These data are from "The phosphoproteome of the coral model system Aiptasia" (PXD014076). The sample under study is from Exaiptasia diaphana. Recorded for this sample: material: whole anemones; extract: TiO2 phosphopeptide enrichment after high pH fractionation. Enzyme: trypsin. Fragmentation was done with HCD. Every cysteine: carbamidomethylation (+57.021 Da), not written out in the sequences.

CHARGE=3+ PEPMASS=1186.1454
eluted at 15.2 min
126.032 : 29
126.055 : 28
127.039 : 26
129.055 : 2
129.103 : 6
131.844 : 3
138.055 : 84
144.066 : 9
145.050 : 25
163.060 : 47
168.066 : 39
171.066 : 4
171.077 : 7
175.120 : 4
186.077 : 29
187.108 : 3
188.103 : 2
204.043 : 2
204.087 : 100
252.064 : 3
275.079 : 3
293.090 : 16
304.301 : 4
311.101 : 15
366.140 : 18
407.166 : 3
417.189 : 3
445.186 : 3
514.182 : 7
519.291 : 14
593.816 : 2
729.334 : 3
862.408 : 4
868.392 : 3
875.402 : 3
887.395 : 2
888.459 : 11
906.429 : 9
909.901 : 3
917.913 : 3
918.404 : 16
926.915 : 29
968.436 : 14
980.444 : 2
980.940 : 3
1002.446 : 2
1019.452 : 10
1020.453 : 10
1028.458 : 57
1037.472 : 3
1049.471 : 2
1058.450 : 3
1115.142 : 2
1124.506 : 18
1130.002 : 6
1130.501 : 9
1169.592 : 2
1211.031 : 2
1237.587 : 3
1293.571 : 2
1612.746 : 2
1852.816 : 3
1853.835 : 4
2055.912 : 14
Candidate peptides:
1) YSGHGN(+1702.58)LSMGNTDTGSVR as its M+1 isotope (probable)
Elemental formula: C138H223N27O79S
Calculated monoisotopic mass: 3554.3983 Da
Explained intensity: 61%
Bond coverage: 7 of 17
Source protein: JmjC domain-containing protein (A0A913XIE6)
Protein positions: 306-323
Precursor neutral mass: 3555.414 Da (M+1 peak)
Residues whose order the peaks leave open: Y1-H4, G5-N6, G10-D13, T14-V17
Ion assignments: 138.055 -> oxonium HexNAc fragment, 144.066 -> oxonium HexNAc fragment, 168.066 -> oxonium HexNAc-2H2O, 175.120 -> y1, 186.077 -> oxonium HexNAc-H2O, 187.108 -> SV internal, 204.087 -> oxonium HexNAc, 366.140 -> oxonium HexHexNAc, 417.189 -> a4, 445.186 -> b4, 519.291 -> y5, 729.334 -> b7, 906.429 -> y9, 926.915 -> Y0++, 1019.452 -> y10-H2O, 1020.453 -> y10-NH3, 1028.458 -> Y1++, 1037.472 -> y10, 1124.506 -> y11, 1130.002 -> Y2++, 1130.501 -> Y2++ isotope, 1211.031 -> Y3++, 1237.587 -> y12, 1852.816 -> Y0, 1853.835 -> Y0 isotope, 2055.912 -> Y1